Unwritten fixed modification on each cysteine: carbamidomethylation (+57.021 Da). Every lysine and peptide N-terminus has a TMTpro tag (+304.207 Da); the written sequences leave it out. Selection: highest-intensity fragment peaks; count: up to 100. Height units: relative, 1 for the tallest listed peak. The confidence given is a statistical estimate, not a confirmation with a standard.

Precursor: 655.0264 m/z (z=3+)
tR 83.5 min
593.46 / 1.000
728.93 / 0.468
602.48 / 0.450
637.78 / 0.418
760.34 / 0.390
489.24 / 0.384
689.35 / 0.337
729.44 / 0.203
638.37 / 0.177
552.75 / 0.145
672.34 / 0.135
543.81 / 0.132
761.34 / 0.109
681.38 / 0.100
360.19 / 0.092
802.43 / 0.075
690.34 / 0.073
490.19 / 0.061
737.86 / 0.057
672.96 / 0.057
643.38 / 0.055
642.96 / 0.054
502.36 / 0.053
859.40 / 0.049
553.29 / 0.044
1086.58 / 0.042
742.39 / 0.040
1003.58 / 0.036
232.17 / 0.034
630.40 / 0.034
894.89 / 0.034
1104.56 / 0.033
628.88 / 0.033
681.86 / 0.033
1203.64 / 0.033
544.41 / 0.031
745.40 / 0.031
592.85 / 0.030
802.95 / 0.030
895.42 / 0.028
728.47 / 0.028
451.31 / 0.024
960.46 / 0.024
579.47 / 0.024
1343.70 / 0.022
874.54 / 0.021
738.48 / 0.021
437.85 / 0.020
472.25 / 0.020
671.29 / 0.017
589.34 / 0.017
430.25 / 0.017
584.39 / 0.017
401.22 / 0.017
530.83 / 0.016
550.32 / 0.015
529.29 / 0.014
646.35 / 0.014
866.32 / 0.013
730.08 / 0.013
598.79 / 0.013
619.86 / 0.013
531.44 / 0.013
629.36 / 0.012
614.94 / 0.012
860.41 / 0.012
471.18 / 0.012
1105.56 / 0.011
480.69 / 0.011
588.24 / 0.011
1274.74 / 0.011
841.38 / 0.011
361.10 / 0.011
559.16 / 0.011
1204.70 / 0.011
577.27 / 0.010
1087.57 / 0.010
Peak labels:
- 232.17: y2
- 360.19: y3
- 361.10: y3 isotope
- 489.24: y4
- 490.19: y4 isotope
- 543.81: b7-H2O^2+
- 552.75: b7^2+
- 593.46: b8-H2O^2+
- 602.48: a3 or b8^2+
- 628.88: b9-H2O^2+
- 630.40: b3
- 637.78: b9^2+
- 672.34: y6-NH3 or b10-H2O^2+
- 681.38: b10^2+
- 689.35: y6
- 690.34: y6 isotope
- 728.93: b11-H2O^2+
- 737.86: b11^2+
- 742.39: y7-H2O
- 745.40: b4
- 760.34: y7
- 761.34: y7 isotope
- 802.43: b12^2+
- 859.40: y8
- 860.41: y8 isotope
- 874.54: b5
- 894.89: b14^2+
- 960.46: y9
- 1003.58: b6
- 1086.58: b7-H2O
- 1087.57: b7-H2O isotope
- 1104.56: b7
- 1105.56: b7 isotope
- 1203.64: b8
- 1204.70: b8 isotope
- 1274.74: b9
- 1343.70: b10-H2O
Proposed peptides: {"LLVDEETVASIEQGR": "99%"}
Modifications: only the fixed ones; Formula: C78[13C]7H144N20[15N]2O30; Mass error: -1.0 ppm; Matched intensity: 80%; Bond coverage: 12 of 14; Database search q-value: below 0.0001; Protein: HigA protein (Antitoxin to HigB) (KY5_4548c, A0A291QDH5); Residues: 39-53; Organism: Streptomyces formicae

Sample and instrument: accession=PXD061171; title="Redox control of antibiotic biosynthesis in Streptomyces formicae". The material is from Streptomyces formicae. Peptides were generated by digestion with trypsin. The measurements used Orbitrap Eclipse as the mass spectrometer and CID for fragmentation. MS2 resolution: low (0.5 m/z tolerance).